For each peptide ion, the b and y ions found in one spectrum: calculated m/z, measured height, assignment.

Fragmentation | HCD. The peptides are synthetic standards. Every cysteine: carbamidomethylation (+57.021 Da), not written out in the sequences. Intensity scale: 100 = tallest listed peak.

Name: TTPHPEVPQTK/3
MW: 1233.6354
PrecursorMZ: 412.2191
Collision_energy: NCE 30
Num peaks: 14
147.1128 8 y1
203.1026 22 b2
237.1396 5 y4(2+)
248.1605 10 y2
376.2191 2 y3
399.7214 22 y7(2+)
468.2509 24 y8(2+)
473.2718 67 y4
516.7773 10 y9(2+)
567.3011 2 y10(2+)
572.3402 15 y5
701.3828 6 y6
798.4356 100 y7
935.4945 2 y8

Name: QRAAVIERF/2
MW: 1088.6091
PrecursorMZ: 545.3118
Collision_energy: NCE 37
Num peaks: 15
166.0863 22 y1
285.1670 24 b2
322.1874 43 y2
356.2041 4 b3
427.2412 14 b4
451.2299 18 y3
462.7723 100 b8(2+)
481.2825 16 y8(2+)
526.3096 80 b5
564.3140 49 y4
639.3937 59 b6
663.3824 37 y5
734.4196 45 y6
768.4363 59 b7
805.4567 92 y7

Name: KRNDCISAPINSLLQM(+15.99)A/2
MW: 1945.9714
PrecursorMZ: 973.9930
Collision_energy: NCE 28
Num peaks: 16
237.0903 42 y2
365.1489 42 y3
478.2330 21 y4
514.2732 32 b4
678.8381 26 b12(2+)
735.3801 37 b13(2+)
787.3879 26 b6
791.9221 42 b14(2+)
855.9514 79 b15(2+)
929.4691 68 b16(2+)
945.4571 100 b8
1002.5289 32 y9
1073.5659 11 y10
1155.5939 21 b10
1269.6368 16 b11
1469.7529 11 b13

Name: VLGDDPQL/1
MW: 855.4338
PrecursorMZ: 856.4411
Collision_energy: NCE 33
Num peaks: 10
213.1598 13 b2
260.1605 10 y2
270.1812 2 b3
357.2133 100 y3
385.2082 3 b4
472.2402 10 y4
500.2351 13 b5
644.2886 3 y6
725.3464 5 b7
757.3727 2 y7

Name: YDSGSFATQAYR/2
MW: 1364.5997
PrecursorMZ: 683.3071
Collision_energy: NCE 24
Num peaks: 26
175.1190 19 y1
279.0975 100 b2
338.1823 26 y2
366.1296 26 b3
409.2194 32 y3
423.1510 8 b4
428.7192 3 y7(2+)
472.2352 3 y8(2+)
500.7460 1 y9(2+)
510.1831 17 b5
537.2780 32 y4
544.2620 21 y10(2+)
601.7755 4 y11(2+)
638.3256 82 y5
657.2515 9 b6
709.3628 96 y6
728.2886 8 b7
829.3363 3 b8
856.4312 68 y7
943.4632 30 y8
957.3948 2 b9
1000.4847 35 y9
1028.4320 2 b10
1087.5167 68 y10
1191.4952 1 b11
1202.5437 19 y11

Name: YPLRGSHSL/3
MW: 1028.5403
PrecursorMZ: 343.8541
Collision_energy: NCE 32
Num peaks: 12
110.0706 100 imm H
132.1019 72 y1
219.1339 88 y2
328.6774 18 y6(2+)
356.1928 9 y3
385.2194 21 y7(2+)
433.7458 57 y8(2+)
500.2463 7 y5
587.3300 3 b5
656.3475 21 y6
674.3621 3 b6
769.4315 27 y7

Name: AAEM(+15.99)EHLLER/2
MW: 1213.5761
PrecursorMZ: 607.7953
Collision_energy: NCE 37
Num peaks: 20
143.0815 67 b2
175.1190 73 y1
272.1241 35 b3
304.1616 34 y2
334.1979 45 y5(2+)
398.7192 8 y6(2+)
417.2456 75 y3
419.1595 6 b4
472.2369 20 y7(2+)
530.3297 95 y4
536.7582 9 y8(2+)
548.2021 3 b5
572.2768 14 y9(2+)
667.3886 100 y5
685.2610 7 b6
796.4312 61 y6
798.3451 4 b7
911.4291 1 b8
943.4666 8 y7
1072.5092 3 y8

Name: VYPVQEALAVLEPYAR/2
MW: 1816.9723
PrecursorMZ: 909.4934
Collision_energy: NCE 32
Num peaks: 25
175.1190 13 y1
246.1561 3 y2
263.1390 23 b2
360.1918 14 b3
409.2194 2 y3
459.2602 2 b4
506.2722 86 y4
587.3188 2 b5
635.3148 35 y5
716.3614 3 b6
748.3988 62 y6
778.4276 8 y14(2+)
787.3985 3 b7
847.4672 66 y7
859.9592 5 y15(2+)
900.4825 3 b8
918.5043 100 y8
971.5197 4 b9
1031.5884 57 y9
1070.5880 2 b10
1102.6255 55 y10
1231.6681 47 y11
1359.7267 40 y12
1458.7952 11 y13
1555.8479 21 y14